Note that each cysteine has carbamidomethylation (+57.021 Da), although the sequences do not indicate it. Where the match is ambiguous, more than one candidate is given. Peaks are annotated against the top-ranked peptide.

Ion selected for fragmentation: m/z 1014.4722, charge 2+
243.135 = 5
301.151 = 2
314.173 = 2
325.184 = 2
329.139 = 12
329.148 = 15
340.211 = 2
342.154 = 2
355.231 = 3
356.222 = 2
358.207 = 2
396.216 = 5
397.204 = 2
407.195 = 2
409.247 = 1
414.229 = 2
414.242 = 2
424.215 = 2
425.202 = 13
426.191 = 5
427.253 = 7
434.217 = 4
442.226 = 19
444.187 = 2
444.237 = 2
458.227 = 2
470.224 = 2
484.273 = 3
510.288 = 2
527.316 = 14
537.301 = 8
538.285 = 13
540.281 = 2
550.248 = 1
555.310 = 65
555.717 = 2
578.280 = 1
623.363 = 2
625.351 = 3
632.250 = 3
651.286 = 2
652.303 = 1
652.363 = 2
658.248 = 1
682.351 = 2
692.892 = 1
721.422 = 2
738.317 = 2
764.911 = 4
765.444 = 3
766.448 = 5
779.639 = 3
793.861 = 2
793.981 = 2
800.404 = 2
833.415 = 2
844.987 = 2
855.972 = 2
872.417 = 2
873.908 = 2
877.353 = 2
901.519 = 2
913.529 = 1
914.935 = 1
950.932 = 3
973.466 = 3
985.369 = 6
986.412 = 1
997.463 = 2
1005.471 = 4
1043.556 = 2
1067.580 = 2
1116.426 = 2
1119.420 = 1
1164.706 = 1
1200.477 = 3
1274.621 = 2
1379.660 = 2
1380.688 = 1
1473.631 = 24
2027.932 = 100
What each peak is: y3 +MQR at 434.217, y9 at 1116.426, y10++ +F at 632.250, y12 +PI at 1473.631, y13++ +L at 793.861, y15++ +EL at 914.935, b3 +QAE at 329.148, b4 +L at 442.226, b5 +L at 555.310, b6 +P at 652.363, b7 +I at 765.444, b9 +FM at 1043.556, b4-H2O at 424.215, b4-NH3 at 425.202, b5-H2O at 537.301, b5-NH3 at 538.285, a3 at 301.151, a5 at 527.316, precursor-H2O++ at 1005.471, precursor at 2027.932, int(EL) at 243.135, int(AELL) at 427.253
Proposed sequence: QAELLPIFMGM[+15.9949]MTDMQR
P(correct): 55%
Also possible: QAELLPIFMGMM[+15.9949]TDMQR (confidence 40%)
The doubt is over which residue is modified.
Protein: Mucin-associated surface protein (MASP) (Amuc_0866, B2UQG4) | Protein's organism: Akkermansia muciniphila | Observed mass: 2026.930 Da

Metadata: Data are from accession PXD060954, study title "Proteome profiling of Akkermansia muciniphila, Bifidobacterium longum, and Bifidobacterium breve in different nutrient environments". Sample origin: Akkermansia muciniphila ATCC BAA-835. Experimental condition: strain: ATCC BAA-835; treatment: monoculture; medium: BHI base medium; material: cell pellet; time: 24 h. Proteins were digested with trypsin. MS/MS acquired on timsTOF Pro.